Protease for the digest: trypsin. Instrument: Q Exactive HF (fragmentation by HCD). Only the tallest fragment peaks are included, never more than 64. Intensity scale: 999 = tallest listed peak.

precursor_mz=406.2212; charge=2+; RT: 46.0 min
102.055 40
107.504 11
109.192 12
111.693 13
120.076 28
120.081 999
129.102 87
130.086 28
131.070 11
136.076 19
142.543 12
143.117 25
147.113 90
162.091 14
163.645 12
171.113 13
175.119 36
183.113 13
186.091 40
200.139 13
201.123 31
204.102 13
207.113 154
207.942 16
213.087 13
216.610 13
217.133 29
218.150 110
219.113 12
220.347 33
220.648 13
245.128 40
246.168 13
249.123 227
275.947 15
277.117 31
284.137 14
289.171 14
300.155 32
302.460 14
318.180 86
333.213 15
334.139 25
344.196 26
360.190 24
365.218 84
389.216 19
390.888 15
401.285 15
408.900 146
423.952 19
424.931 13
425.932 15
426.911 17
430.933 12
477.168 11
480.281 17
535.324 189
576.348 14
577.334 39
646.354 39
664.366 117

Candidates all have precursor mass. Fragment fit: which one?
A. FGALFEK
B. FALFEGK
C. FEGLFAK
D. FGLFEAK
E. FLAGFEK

Select C (FEGLFAK). For the b and y ions, the match counts are 3 for A, 3 for B, 7 for C, 4 for D and 3 for E.

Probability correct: 0.99
Ions assigned:
120.081	imm F
249.123	a2
535.324	y5
664.366	y6
218.150	y2
147.113	y1
129.102	y1-H2O
318.180	internal GLF
365.218	y3
102.055	imm E
646.354	y6-H2O
300.155	internal EGL
277.117	b2
201.123	y2-NH3
130.086	y1-NH3
143.117	internal GL-CO
334.139	b3
389.216	internal GLFA
171.113	internal GL
200.139	y2-H2O
219.113	internal FA